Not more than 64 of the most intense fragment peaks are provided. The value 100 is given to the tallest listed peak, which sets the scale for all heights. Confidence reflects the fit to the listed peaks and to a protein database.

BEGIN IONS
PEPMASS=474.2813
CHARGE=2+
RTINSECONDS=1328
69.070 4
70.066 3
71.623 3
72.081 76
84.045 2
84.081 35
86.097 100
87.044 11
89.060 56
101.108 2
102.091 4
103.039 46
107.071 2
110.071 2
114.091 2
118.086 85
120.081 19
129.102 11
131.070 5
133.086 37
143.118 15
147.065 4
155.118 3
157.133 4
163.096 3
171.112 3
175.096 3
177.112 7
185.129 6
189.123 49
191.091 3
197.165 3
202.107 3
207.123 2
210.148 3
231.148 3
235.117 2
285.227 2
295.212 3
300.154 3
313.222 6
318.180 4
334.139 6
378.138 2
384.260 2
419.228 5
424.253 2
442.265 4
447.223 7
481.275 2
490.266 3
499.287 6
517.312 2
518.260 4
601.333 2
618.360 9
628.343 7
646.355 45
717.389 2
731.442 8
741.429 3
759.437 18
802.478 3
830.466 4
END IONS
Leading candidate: KALEGFIAV (confident)
Molecular formula: C45H74N10O12
Theoretical neutral mass: 946.5488 Da
Mass error: -0.8 ppm
Bonds covered: 6 of 8
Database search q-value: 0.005
Protein: Endothelial PAS domain-containing protein 1 (EPAS1, Q99814)
Location: 93-101
Taxon: Homo sapiens
Measured neutral mass: 946.548 Da
Assigned peaks:
- immonium V, 72.08
- immonium E-H2O, 84.05
- immonium K-NH3, 84.08
- immonium L/I, 86.10
- a1, 101.11
- y1, 118.09
- immonium F, 120.08
- int AL-CO, 157.13
- y2-H2O, 171.11
- int AL, 185.13
- y2, 189.12
- a3, 285.23
- b3-H2O, 295.21
- int LEG, 300.15
- b3, 313.22
- int GFI, 318.18
- int EGF, 334.14
- b4-H2O, 424.25
- b4, 442.27
- int LEGF, 447.22
- b5-H2O, 481.28
- b5, 499.29
- a6, 618.36
- b6-H2O, 628.34
- b6, 646.36
- a7, 731.44
- b7-H2O, 741.43
- b7, 759.44

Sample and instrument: The sample derives from Homo sapiens. Data were acquired on peptides that had not been treated with a protease. MS used: Q Exactive HF.